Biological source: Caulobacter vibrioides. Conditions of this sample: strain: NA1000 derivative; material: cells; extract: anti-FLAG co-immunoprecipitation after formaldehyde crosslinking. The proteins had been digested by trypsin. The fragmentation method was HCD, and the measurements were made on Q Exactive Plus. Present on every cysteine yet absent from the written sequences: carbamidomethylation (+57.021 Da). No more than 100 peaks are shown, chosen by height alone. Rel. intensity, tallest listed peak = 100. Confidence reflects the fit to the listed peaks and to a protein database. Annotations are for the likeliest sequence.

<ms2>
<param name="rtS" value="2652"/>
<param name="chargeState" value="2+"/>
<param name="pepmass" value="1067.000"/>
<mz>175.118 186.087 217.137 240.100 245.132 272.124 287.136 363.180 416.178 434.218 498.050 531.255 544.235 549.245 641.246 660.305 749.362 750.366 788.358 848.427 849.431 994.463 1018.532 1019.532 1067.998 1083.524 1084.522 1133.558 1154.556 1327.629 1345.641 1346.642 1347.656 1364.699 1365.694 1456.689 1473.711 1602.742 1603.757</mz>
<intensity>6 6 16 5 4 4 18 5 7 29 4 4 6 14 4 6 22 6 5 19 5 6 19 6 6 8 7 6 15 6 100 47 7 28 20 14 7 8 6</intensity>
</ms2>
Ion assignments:
175.12 y1
186.09 internal GQ
217.14 a2
245.13 b2
287.14 internal TGQ
363.18 y3
416.18 internal TGQE
434.22 y4
531.26 b5
549.25 y5
660.31 b6
749.36 y7
750.37 y7 13C
788.36 b7
848.43 y8
849.43 y8 13C
1018.53 y10
1019.53 y10 13C
1133.56 y11
1327.63 y13-H2O
1345.64 y13
1346.64 y13 13C
1347.66 y13 13C2
1456.69 y14-NH3
1473.71 y14
1602.74 y15
1603.76 y15 13C
Putative IDs:
* MITGQEQPDDGIVSIDAGMR - 99%
PTMs: none
Elemental formula: C87H145N25O33S2
Share of listed intensity explained: 78%
Bond coverage: 12 of 19
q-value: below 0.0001
Protein's organism: Caulobacter vibrioides
Precursor neutral mass: 2131.985 Da